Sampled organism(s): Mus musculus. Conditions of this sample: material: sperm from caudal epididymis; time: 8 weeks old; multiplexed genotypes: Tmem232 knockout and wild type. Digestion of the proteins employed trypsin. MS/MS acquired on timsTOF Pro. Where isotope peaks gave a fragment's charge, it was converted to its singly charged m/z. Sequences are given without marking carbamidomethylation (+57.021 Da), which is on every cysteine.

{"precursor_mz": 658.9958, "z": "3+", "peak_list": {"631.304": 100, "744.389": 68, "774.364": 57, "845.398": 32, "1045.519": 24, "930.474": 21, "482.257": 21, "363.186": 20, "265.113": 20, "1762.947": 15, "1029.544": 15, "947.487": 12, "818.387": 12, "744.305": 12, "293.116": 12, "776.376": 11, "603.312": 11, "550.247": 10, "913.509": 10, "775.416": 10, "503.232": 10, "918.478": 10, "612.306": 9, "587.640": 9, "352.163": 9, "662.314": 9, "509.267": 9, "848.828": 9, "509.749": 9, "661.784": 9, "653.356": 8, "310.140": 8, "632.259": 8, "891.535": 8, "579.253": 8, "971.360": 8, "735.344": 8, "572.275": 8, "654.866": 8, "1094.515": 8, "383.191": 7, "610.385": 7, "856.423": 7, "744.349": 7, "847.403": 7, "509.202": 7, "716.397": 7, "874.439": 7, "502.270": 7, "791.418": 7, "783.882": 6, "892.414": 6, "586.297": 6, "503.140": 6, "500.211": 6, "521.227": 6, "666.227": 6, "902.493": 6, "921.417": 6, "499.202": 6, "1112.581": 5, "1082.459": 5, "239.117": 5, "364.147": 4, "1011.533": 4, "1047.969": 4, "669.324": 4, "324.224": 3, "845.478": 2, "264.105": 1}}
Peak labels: 482.26 -> y4+ | 774.36 -> y6+ +YE | 845.40 -> y7+ +A | 1045.52 -> y9+ +VT | 631.30 -> b5+ | 744.39 -> b6+ +L | 930.47 -> b7+ +W | 1029.54 -> b8+ +V | 1011.53 -> b8-H2O+ | 1112.58 -> b9-H2O+ | 603.31 -> a5+ | 716.40 -> a6+ | 364.15 -> AYE internal
Likeliest peptide: IPYEQLWVTAYEFSTK
Match probability: 90%
Not ruled out: none
Modifications: none
Chemical formula: C95H135N19O27
Calculated monoisotopic mass: 1973.9775 Da
Precursor mass error: -6.0 ppm
Backbone bonds with an ion: 7 of 15
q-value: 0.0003
Protein: Dynein axonemal heavy chain 3 (Dnah3, Q8BW94)
Protein positions: 834-849
Protein's organism: Mus musculus
Neutral mass: 1973.966 Da
Order not fixed by the main ion series: I1-Q5, Y11-E12, F13-K16